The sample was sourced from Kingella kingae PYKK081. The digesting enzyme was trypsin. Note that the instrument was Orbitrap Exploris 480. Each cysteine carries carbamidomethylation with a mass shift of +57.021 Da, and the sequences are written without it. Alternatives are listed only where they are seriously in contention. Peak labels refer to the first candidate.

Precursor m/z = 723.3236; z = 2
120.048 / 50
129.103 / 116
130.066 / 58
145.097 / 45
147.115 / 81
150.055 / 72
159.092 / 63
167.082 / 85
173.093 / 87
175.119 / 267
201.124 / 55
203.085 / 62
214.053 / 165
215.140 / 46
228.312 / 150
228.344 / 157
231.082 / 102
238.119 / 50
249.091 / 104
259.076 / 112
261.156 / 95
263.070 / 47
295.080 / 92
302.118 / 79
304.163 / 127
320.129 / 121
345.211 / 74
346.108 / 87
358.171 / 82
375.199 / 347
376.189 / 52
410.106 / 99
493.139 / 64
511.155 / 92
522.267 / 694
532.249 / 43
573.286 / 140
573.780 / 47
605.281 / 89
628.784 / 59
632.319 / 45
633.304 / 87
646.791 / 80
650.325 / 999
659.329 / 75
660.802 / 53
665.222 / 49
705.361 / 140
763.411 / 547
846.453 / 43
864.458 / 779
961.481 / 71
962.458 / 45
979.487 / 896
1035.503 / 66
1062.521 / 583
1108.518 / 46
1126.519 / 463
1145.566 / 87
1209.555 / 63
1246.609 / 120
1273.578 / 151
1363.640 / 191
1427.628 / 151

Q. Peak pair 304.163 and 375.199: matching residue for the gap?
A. Taking the difference yields 71.036, in agreement with alanine (A), residue mass 71.037.

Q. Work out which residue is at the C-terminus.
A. Arginine (R)

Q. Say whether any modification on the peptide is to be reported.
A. Reportable modification: yes; oxidation on M3 and oxidation on M4.

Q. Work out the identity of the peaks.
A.
175.119: y(1)+
304.163: y(2)+
375.199: y(3)+
522.267: y(4)+
650.325: y(5)+
763.411: y(6)+
864.458: y(7)+
979.487: y(8)+
1126.519: y(9)+
173.093: b(2)+
320.129: b(3)+
358.171: y(3)-NH3+
632.319: y(5)-H2O+
633.304: y(5)-NH3+
846.453: y(7)-H2O+
961.481: y(8)-H2O+
962.458: y(8)-NH3+
1062.521: y(9)-CH4SO+
1108.518: y(9)-H2O+
1209.555: y(10)-CH4SO+
302.118: b(3)-H2O+
665.222: b(6)-H2O+
145.097: a(2)+
215.140: internal TI
231.082: internal TM[Oxidation]-H2O
249.091: internal TM[Oxidation]
263.070: internal M[Oxidation]D
295.080: internal M[Oxidation]M[Oxidation]
410.106: internal M[Oxidation]M[Oxidation]D
511.155: internal TM[Oxidation]M[Oxidation]D

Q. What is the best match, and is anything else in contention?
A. ATM[Oxidation]M[Oxidation]DTIQFAER
Match confidence: 0.99

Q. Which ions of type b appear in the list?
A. b2 and b3.

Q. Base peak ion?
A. For m/z 650.325, the assignment is y(5)+: the last 5 residues (QFAER), charge 1+.

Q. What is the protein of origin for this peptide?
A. Pilin (pilE1_2, A0AAX2J4N2), residues 49 to 60.